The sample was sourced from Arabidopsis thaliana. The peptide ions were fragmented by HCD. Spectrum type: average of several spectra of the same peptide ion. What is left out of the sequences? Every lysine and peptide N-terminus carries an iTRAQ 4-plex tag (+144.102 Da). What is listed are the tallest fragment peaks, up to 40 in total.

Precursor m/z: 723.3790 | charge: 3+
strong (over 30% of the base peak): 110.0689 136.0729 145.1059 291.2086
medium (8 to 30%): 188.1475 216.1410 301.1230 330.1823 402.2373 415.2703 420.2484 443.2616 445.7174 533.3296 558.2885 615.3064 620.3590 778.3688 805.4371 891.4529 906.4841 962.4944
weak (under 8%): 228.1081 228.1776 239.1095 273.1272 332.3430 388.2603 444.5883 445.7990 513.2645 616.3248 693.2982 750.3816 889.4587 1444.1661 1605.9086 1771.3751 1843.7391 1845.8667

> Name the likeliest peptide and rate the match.
ANLN(deam)GYLAYHTGQSLEK
Posterior probability: 0.99

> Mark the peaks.
imm. H: 110.0689
imm. Y: 136.0729
intact tag: 145.1059
a1: 188.1475
b1: 216.1410
internal-HT: 239.1095
internal-YH-CO: 273.1272
y1: 291.2086
internal-YH: 301.1230
b2: 330.1823
y2-H2O: 402.2373
a3: 415.2703
y2: 420.2484
b3: 443.2616
y8-H2O 2+: 513.2645
y3: 533.3296
b4: 558.2885
b5: 615.3064
y4: 620.3590
a6: 750.3816
b6: 778.3688
y6: 805.4371
y7-NH3: 889.4587
b7: 891.4529
y7: 906.4841
b8: 962.4944

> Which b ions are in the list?
b1, b2, b3, b4, b5, b6, b7 and b8.